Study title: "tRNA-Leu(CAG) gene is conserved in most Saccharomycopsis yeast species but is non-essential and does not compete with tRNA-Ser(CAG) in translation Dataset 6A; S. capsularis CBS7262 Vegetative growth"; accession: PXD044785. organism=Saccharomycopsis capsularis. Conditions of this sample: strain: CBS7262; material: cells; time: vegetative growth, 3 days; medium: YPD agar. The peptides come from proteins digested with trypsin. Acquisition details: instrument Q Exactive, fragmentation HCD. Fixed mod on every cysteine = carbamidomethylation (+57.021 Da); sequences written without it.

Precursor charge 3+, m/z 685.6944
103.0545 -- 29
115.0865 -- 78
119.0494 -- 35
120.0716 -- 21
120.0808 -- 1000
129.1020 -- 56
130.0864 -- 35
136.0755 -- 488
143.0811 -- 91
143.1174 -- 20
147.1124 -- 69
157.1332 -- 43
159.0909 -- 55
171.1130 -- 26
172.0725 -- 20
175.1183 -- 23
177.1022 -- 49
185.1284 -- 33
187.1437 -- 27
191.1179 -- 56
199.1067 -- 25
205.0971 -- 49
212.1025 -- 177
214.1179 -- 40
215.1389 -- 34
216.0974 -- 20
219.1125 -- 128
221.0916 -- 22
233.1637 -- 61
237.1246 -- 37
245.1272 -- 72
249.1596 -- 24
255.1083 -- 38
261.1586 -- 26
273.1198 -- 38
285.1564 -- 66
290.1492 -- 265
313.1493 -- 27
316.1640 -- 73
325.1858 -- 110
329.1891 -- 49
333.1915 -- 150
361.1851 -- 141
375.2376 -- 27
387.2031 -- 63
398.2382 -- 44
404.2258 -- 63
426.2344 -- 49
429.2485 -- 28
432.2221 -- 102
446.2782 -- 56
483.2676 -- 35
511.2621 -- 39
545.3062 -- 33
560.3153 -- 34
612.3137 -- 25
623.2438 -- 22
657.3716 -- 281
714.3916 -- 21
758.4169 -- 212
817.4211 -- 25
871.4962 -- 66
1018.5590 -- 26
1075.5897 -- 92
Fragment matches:
147.1124 → y1
333.1915 → y2
446.2782 → y3
560.3153 → y4
657.3716 → y5
329.1891 → y5++
758.4169 → y6
871.4962 → y7
1018.5590 → y8
1075.5897 → y9
143.0811 → b2
290.1492 → b3
361.1851 → b4
432.2221 → b5
545.3062 → b6
817.4211 → b9
129.1020 → y1-H2O
130.0864 → y1-NH3
316.1640 → y2-NH3
429.2485 → y3-NH3
115.0865 → a2
404.2258 → a5
143.1174 → int IG-CO
157.1332 → int AI-CO
171.1130 → int IG
172.0725 → int GN
177.1022 → int GF-CO
185.1284 → int AI
187.1437 → int LT-CO
191.1179 → int AF-CO
199.1067 → int TP
205.0971 → int GF
212.1025 → int PN
215.1389 → int LT
216.0974 → int NT
219.1125 → int AF
221.0916 → int YG
233.1637 → int FL-CO
255.1083 → int GNT-H2O
261.1586 → int FL
273.1198 → int GNT
285.1564 → int IGN
313.1493 → int TPN
325.1858 → int PNL
426.2344 → int LTPN
511.2621 → int PNLW
120.0808 → immonium F
136.0755 → immonium Y
159.0909 → immonium W
Peptide candidates:
1. AAFAAIGNTYGFLTPNLWK	0.99
Modifications: none; Molecular formula: C99H143N23O25; Monoisotopic mass: 2054.0625 Da; Cleavages seen: 15 of 18; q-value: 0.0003; Protein match: Small ribosomal subunit protein uS5 (DASC09_004760, A0AAV5QEY5); Measured neutral mass: 2054.061 Da; Order not shown by the fragments: G7-T9